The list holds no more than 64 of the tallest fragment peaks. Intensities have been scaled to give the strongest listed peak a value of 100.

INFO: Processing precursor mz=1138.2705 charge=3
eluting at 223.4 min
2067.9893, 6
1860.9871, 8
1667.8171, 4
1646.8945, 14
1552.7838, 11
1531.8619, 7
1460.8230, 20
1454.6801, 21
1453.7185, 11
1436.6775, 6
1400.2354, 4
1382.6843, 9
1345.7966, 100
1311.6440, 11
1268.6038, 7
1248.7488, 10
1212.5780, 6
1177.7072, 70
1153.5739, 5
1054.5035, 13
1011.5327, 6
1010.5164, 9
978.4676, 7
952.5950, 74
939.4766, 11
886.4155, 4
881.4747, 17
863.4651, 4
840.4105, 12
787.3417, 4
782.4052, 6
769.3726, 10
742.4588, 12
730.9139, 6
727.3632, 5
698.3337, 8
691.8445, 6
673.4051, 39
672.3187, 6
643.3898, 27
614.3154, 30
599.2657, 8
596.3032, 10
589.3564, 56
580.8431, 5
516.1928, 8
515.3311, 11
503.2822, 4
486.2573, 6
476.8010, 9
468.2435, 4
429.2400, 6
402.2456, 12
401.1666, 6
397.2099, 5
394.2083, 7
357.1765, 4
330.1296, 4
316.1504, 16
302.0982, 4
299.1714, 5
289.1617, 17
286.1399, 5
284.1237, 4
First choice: SLDLGQPAVESDVAAVDVDADPAPQPLVQLLNR
Confidence: 90%
Modifications: none
Chemical formula: C148H242N40O52
Monoisotopic mass: 3411.7522 Da
Mass error: +11.0 ppm
Cleavages seen: 25 of 32
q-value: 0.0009
Observed mass: 3411.790 Da
What each peak is:
284.12	internal ADP
286.14	internal DLG
289.16	y2+
299.17	internal LGQ
302.10	internal DAD
316.15	b3+
330.13	internal DVD
357.18	internal DVAA
394.21	internal PAPQ
397.21	internal PAVE
401.17	internal DVDA
402.25	y3+
429.24	b4+
468.24	b5-H2O+
476.80	y8++
486.26	b5+
515.33	y4+
580.84	y10-NH3++
589.36	y10++
596.30	b6-H2O+
599.27	internal PAVESD
614.32	b6+
643.39	y5+
673.41	y12++
730.91	y13++
742.46	y6+
782.41	b8+
863.47	b9-H2O+
881.47	b9+
952.60	y8+
1010.52	b10+
1177.71	y10+
1212.58	b12+
1248.75	y11+
1311.64	b13+
1345.80	y12+
1382.68	b14+
1400.24	y27++
1453.72	b15+
1460.82	y13+
1531.86	y14+
1552.78	b16+
1646.89	y15+
1667.82	b17+
1860.99	y17+
2067.99	b21+

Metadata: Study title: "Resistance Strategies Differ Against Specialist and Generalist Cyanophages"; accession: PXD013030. The sample: organism: Synechococcus; treatment: cyanophage infection. For digestion, trypsin was used. Fragment spectra were generated by HCD and measured on Q Exactive.